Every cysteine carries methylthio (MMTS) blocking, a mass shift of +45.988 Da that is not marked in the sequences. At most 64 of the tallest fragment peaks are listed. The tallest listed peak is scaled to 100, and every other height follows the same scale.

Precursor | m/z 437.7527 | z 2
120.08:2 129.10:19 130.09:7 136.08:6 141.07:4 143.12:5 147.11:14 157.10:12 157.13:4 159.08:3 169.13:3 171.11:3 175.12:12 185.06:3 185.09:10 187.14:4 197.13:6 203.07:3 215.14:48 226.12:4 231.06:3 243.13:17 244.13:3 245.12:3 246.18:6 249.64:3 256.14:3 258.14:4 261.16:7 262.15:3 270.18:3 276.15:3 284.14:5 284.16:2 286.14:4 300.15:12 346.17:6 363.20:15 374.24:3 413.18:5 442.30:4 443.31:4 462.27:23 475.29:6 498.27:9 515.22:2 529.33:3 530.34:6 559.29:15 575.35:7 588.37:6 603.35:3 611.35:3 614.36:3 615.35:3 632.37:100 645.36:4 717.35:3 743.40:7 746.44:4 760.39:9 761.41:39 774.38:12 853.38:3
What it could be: {"LEGLVTSR": 0.99}
Mods: none; Elemental formula: C37H67N11O13; Calculated monoisotopic mass: 873.4920 Da; Bonds covered: 7 of 7; Precursor neutral mass: 873.491 Da; Residues the ladder does not order: none
Identified fragments:
- 143.12: int(GL-CO)
- 171.11: int(GL)
- 175.12: y1
- 215.14: a2
- 243.13: b2
- 245.12: y2-NH3
- 262.15: y2
- 270.18: int(GLV)
- 300.15: b3
- 346.17: y3-NH3
- 363.20: y3
- 462.27: y4
- 575.35: y5
- 614.36: y6-H2O
- 615.35: y6-NH3
- 632.37: y6
- 743.40: y7-H2O
- 761.41: y7

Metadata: Organism: Marchantia polymorpha. The peptides result from digestion with trypsin. The mass spectrometer used was Orbitrap Exploris 480, with HCD as the fragmentation method.